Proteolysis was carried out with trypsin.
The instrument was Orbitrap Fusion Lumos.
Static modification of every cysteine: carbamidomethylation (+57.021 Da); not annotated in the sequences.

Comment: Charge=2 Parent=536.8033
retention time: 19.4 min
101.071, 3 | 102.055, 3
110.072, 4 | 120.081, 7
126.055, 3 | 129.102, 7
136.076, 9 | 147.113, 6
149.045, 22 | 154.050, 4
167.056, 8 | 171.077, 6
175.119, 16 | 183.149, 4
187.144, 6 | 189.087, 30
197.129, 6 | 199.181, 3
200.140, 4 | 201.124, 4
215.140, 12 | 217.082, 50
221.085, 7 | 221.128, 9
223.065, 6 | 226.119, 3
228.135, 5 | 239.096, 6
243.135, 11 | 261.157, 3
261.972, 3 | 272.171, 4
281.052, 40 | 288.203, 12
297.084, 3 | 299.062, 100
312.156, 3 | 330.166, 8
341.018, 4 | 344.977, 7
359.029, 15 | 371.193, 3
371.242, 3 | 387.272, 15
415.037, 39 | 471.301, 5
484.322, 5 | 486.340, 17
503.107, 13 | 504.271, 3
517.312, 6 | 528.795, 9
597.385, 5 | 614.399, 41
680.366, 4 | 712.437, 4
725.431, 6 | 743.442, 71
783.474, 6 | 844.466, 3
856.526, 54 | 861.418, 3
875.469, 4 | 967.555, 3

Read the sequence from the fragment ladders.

Taking the precursor at m/z 536.8033 with its charge of 2+, we get a neutral mass of 1071.592 Da.

y-ion series, C-terminus onward, starting at 19.018 (water plus a proton):
y1 175.119: +156.101 = R
y2 288.203: +113.084 = L/I
y3 387.272: +99.069 = V
y4 486.340: +99.068 = V
y5 614.399: +128.059 = Q
y6 743.442: +129.043 = E
y7 856.526: +113.084 = L/I
From the end of the y ladder to the whole peptide (MH+): 216.07 = perhaps D + T, or E + S (order unknown)

Series: b; read from: N-terminus; start: a proton (1.007):
b2 217.082: +216.075 = perhaps D + T, or E + S (order unknown)
b3 330.166: +113.084 = L/I

Putting the steps together: [216.075]LEQVVLR. This is not a full sequence. L stands for leucine or isoleucine, which have the same mass.

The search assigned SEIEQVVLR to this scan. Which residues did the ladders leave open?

216.075 = SE (calculated 216.075)
Total: 1071.592 Da calculated, 1071.592 Da from the precursor.

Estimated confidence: 99%
Annotated peaks: 101.071 is imm. Q; 102.055 is imm. E; 175.119 is y1; 189.087 is a2; 200.140 is internal QV-CO; 215.140 is internal EI-CO; 217.082 is b2; 228.135 is internal QV; 243.135 is internal EI; 288.203 is y2; 312.156 is b3-H2O; 330.166 is b3; 371.193 is internal IEQ; 387.272 is y3; 486.340 is y4; 614.399 is y5; 725.431 is y6-H2O; 743.442 is y6; 856.526 is y7; 967.555 is y8-H2O
Another precursor seems to contribute: QYADIIVPR, charge 2, m/z 537.80; its peaks: 272.171 is y2; 371.242 is y3; 484.322 is y4; 712.437 is y6; 783.474 is y7